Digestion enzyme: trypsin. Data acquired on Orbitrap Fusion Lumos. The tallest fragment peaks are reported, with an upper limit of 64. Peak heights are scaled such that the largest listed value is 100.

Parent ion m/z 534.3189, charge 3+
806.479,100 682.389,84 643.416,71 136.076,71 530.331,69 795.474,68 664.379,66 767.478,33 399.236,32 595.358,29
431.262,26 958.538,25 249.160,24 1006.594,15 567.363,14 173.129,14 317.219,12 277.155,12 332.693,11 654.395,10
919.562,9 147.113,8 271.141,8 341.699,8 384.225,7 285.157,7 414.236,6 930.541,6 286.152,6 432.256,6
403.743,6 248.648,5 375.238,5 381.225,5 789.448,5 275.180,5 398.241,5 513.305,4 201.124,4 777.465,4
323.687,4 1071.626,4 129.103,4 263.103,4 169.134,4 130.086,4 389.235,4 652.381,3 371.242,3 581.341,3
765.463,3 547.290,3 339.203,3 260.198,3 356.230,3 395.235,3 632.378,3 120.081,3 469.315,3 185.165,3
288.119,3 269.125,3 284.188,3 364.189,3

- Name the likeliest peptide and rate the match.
  ERIPVSIYLVNGIK 99%

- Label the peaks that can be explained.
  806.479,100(y7) 682.389,84(b6) 643.416,71(y6) 136.076,71(imm. Y) 530.331,69(y5) 795.474,68(b7) 664.379,66(b6-H2O) 767.478,33(a7) 399.236,32(b3) 595.358,29(b5)
431.262,26(y4) 958.538,25(b8) 249.160,24(internal IY-CO) 1006.594,15(y9) 567.363,14(a5) 173.129,14(internal SI-CO) 317.219,12(y3) 277.155,12(internal IY) 332.693,11(b6-H2O(2+)) 654.395,10(a6)
919.562,9(y8) 147.113,8(y1) 271.141,8(internal VNG) 341.699,8(b6(2+)) 384.225,7(internal LVNG) 285.157,7(internal NGI) 414.236,6(y4-NH3) 930.541,6(a8) 286.152,6(b2) 432.256,6(?)
403.743,6(y7(2+)) 248.648,5(b4(2+)) 375.238,5(?) 381.225,5(b3-H2O) 789.448,5(y7-NH3) 275.180,5(?) 398.241,5(b7(2+)) 513.305,4(y5-NH3) 201.124,4(internal SI) 777.465,4(b7-H2O)
323.687,4(?) 1071.626,4(b9) 129.103,4(y1-H2O) 263.103,4(?) 169.134,4(?) 130.086,4(y1-NH3) 389.235,4(b7-H2O(2+)) 652.381,3(?) 371.242,3(a3) 581.341,3(?)
765.463,3(?) 547.290,3(?) 339.203,3(?) 260.198,3(y2) 356.230,3(?) 395.235,3(?) 632.378,3(?) 120.081,3(?) 469.315,3(?) 185.165,3(?)
288.119,3(?) 269.125,3(b2-NH3) 284.188,3(?) 364.189,3(internal SIY)

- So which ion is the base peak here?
  The signal at m/z 806.479 is annotated y7: the last 7 residues (YLVNGIK), charge 1+.

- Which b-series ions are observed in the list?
  b2, b3, b4, b5, b6, b7, b8 and b9.